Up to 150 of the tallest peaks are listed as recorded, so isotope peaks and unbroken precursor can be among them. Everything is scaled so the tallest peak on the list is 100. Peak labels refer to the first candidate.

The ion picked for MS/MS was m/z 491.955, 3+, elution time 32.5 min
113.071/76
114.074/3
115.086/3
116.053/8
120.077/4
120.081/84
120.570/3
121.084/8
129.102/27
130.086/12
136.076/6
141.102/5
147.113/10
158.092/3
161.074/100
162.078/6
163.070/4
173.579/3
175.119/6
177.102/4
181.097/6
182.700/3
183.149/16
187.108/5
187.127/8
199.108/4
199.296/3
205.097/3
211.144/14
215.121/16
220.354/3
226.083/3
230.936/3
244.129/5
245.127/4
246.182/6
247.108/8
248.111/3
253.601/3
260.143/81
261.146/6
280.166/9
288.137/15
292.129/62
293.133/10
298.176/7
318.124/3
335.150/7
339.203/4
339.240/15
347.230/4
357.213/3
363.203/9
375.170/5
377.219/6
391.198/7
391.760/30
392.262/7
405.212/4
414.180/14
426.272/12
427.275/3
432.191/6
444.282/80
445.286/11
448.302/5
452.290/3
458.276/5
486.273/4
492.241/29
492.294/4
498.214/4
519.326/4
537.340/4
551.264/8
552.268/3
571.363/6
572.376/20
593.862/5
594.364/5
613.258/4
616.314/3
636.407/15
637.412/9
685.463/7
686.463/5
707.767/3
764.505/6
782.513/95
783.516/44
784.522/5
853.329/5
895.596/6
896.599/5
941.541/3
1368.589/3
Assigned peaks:
147.113: y1 +K
246.182: y2 +V
347.230: y3 +T
444.282: y4 +P
572.376: y5 +K
685.463: y6 +L
782.513: y7 +P
391.760: y7 2+
895.596: y8 +I
448.302: y8 2+
593.862: y11 2+ +SGF
288.137: b2 +[+57.0215]-MV
375.170: b3 +S
432.191: b4 +G
129.102: y1-H2O
130.086: y1-NH3
426.272: y4-H2O
764.505: y7-H2O
414.180: b4-H2O
161.074: a1
260.143: a2
177.102: int GF-CO
181.097: int PT-H2O
183.149: int IP-CO
187.108: int VS
199.108: int PT
205.097: int GF
211.144: int IP
244.129: int VSG
280.166: int PTV-H2O
292.129: int SGF
298.176: int PTV
339.240: int PLK
391.198: int VSGF
405.212: int SGFI
537.340: int PLKPT
636.407: int PLKPTV
120.081: immonium F
121.084: immonium F 13C
162.078: a1 13C
261.146: a2 13C
293.133: int SGF 13C
392.262: y7 2+ 13C
427.275: y4-H2O 13C
445.286: y4 13C
594.364: y11 2+ 13C
637.412: int PLKPTV 13C
686.463: y6 13C
783.516: y7 13C
784.522: y7 13C2
896.599: y8 13C
Proposed peptides:
  [+57.0215]-MVSGFIPLKPTVK	likely, 65%
  M[+57.0215]VSGFIPLKPTVK	long shot, 5%

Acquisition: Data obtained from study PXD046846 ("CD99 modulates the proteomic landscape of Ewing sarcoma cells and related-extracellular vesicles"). Sample organism: Homo sapiens. The sample: strain: TC-71; material: extracellular vesicles from cell culture medium; health: Ewing sarcoma; medium: IMDM with 10% vesicle-depleted fetal bovine serum; time: 24 h conditioning; extract: RIPA lysate, tryptic digest. For digestion, trypsin was used. The mass spectrometer used for acquisition was Q Exactive.